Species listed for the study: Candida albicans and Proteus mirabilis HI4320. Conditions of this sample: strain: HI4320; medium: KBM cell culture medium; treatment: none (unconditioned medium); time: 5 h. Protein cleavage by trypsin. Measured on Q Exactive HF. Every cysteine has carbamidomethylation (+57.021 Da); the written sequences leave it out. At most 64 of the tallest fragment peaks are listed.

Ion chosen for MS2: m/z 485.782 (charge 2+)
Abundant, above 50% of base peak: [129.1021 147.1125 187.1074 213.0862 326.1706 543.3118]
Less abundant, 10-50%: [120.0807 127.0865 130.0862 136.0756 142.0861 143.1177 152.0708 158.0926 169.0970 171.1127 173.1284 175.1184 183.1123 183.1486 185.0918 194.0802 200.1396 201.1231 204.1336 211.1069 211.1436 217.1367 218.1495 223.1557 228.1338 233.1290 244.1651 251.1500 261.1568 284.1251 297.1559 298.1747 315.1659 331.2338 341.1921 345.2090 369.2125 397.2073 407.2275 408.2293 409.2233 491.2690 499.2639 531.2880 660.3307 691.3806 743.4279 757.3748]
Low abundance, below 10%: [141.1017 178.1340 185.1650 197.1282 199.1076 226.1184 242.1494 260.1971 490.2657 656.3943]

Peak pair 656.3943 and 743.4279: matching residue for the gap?
Gap: 87.0336 | Match: serine (S) | Residue mass: 87.0320

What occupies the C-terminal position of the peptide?
Lysine (K)

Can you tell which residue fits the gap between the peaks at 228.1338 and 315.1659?
With a residue mass of 87.0320, serine (S) matches the gap of 87.0321.

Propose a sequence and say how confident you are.
VQSLPDIAK
Reliability: near certain

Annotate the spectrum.
147.1125 [y1 +K]; 218.1495 [y2 +A]; 331.2338 [y3 +I]; 543.3118 [y5 +PD]; 656.3943 [y6 +L]; 743.4279 [y7 +S]; 228.1338 [b2 +VQ]; 315.1659 [b3 +S]; 129.1021 [y1-H2O]; 130.0862 [y1-NH3]; 201.1231 [y2-NH3]; 211.1069 [b2-NH3]; 297.1559 [b3-H2O]; 200.1396 [a2]; 298.1747 [SLP internal]; 326.1706 [LPD internal]; 397.2073 [PDIA internal]

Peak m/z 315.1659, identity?
The ion b3 accounts for m/z 315.1659: the first 3 residues (VQS), charge 1+.

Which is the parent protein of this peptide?
Fimbrial chaperone protein (mrpD, B4EUK2, Proteus mirabilis), residues 94 to 102.

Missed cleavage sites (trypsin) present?
No site was missed.